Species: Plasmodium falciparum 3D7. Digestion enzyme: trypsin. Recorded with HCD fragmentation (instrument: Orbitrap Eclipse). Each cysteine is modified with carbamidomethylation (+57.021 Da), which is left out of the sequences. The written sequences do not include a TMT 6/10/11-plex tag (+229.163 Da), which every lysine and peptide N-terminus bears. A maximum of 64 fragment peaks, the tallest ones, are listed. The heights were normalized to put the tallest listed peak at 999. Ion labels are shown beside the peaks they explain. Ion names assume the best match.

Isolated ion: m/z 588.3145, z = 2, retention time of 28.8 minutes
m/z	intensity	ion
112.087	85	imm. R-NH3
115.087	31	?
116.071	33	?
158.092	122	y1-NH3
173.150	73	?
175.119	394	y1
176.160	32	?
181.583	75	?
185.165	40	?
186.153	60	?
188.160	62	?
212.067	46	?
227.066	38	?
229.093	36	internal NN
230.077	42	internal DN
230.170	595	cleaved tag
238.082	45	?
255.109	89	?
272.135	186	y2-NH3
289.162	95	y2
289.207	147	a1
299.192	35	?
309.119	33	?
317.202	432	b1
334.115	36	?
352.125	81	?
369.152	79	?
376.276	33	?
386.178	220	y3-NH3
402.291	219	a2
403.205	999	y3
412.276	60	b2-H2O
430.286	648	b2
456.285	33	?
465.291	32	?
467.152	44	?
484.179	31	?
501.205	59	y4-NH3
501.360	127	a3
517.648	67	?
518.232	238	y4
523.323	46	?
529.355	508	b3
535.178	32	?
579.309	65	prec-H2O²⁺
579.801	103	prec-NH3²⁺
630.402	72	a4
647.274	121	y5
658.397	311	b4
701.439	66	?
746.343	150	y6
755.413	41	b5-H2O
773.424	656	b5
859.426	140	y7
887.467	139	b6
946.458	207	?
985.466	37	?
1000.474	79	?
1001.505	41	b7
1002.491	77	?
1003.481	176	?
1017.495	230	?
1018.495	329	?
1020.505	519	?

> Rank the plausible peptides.
1) SLVEDNNR, probability 99%

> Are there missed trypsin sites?
There are none.

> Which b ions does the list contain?
b1, b2, b3, b4, b5, b6 and b7.

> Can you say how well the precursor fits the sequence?
Expected m/z 588.3145; deviation 0.0 ppm.